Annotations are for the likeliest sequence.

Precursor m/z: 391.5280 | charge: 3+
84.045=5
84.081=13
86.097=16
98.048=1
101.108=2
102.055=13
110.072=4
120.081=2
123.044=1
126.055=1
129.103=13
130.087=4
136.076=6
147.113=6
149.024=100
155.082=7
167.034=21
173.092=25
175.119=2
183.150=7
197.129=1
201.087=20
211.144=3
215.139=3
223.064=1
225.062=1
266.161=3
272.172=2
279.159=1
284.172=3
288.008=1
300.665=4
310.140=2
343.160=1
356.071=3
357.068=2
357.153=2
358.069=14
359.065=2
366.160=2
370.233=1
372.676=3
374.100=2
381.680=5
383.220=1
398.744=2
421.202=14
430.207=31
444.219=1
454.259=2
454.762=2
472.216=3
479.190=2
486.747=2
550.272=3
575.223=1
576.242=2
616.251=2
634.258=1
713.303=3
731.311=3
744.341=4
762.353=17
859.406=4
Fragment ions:
84.045 imm(E-H2O)
84.081 imm(K-NH3)
86.097 imm(L/I)
101.108 imm(K)
102.055 imm(E)
110.072 imm(H)
129.103 y1-H2O
130.087 y1-NH3
147.113 y1
173.092 a2
201.087 b2
266.161 y2-H2O
284.172 y2
310.140 internal PPD
372.676 y6-H2O++
381.680 y6++
421.202 y7-H2O++
430.207 y7++
479.190 internal PDHE
486.747 y8++
550.272 y4
576.242 internal PPDHE
616.251 internal PDHEH
713.303 internal PPDHEH
744.341 y6-H2O
762.353 y6
859.406 y7
Best match: AELPPDHEHK
Confidence: firm, 99%
Next best: none found
PTMs: none; Elemental formula: C51H77N15O17; Calculated monoisotopic mass: 1171.5622 Da; Error: -0.0 ppm; Intensity explained: 51%; Bond coverage: 6 of 9; Protein: Synaptojanin-2 (SYNJ2, O15056); Position in protein: 1461-1470; Taxon: Homo sapiens; Residues whose order the peaks leave open: A1-E2, P5-D6, H7-E8

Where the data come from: Species listed for the study: Homo sapiens and Mus musculus. The proteins underwent trypsin digestion. The instrument was Q Exactive.